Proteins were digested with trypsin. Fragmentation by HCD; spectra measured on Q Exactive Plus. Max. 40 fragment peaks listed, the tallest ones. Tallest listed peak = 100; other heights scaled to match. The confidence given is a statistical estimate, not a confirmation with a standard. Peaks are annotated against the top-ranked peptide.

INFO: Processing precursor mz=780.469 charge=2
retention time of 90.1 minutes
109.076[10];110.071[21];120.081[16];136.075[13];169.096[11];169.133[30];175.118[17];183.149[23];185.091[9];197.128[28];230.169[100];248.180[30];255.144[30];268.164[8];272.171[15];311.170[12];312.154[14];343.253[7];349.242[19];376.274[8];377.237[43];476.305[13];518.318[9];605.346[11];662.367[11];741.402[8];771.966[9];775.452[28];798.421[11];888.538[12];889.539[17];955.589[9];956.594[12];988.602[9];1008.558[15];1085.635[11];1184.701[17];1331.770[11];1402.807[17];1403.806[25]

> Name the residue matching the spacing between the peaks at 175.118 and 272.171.
Taking the difference yields 97.053, in agreement with proline (P), residue mass 97.053.

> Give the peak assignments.
120.081 (immonium F), 175.118 (y1), 230.169 (tag ion), 255.144 (y2-NH3), 272.171 (y2), 349.242 (a1), 377.237 (b1), 476.305 (b2), 605.346 (b3), 662.367 (b4), 775.452 (b5), 888.538 (b6), 955.589 (y9)

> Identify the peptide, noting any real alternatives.
(tmt)-FVEGLIVTLSPR - 99%

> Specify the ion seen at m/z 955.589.
m/z: 955.589 | Ion: y9 | Description: the last 9 residues (GLIVTLSPR), charge 1+

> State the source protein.
Symplekin (Sympk, Q80X82), residues 186 to 197.

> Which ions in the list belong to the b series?
b1, b2, b3, b4, b5 and b6.

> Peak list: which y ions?
y1, y2 and y9.